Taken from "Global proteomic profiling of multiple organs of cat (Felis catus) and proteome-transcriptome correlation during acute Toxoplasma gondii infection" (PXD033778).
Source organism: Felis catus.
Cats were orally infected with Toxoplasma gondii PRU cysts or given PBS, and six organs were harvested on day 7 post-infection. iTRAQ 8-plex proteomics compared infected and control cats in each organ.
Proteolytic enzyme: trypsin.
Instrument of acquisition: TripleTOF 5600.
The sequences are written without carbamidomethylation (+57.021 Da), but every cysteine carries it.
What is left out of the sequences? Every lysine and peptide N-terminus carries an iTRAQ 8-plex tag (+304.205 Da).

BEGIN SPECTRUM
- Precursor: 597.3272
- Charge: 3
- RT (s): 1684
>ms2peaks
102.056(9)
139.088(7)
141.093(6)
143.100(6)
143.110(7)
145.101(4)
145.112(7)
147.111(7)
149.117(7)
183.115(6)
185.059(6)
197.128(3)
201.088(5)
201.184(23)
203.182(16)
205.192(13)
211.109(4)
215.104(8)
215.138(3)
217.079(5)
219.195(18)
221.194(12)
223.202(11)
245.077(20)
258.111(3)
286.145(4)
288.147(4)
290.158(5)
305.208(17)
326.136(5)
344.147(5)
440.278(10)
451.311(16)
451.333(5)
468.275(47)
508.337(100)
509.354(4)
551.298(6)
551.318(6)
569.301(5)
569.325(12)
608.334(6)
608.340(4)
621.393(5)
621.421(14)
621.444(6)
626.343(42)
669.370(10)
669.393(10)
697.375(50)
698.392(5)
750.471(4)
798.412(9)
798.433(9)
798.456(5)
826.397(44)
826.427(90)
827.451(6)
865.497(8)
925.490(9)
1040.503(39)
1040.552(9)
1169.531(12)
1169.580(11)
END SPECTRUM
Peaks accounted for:
451.311  y1
508.337  y2
621.421  y3
750.471  y4
865.497  y5
468.275  b1
569.325  b2
626.343  b3
697.375  b4
826.427  b5
925.490  b6
1040.503  b7
1169.580  b8
551.318  b2-H2O
608.334  b3-H2O
440.278  a1
201.088  int AE
215.104  int VD
217.079  int DE-CO
245.077  int DE
326.136  int EVD-H2O
344.147  int EVD
102.056  immonium E
Rank 1: YTGAEVDELGK, 0.99
Modifications: only the fixed ones | Source protein: Phosphatidylethanolamine-binding protein 1 (PEBP1, A0ABI7Z938) | Location: 72-82 | Taxon: Felis catus | Neutral mass: 1788.960 Da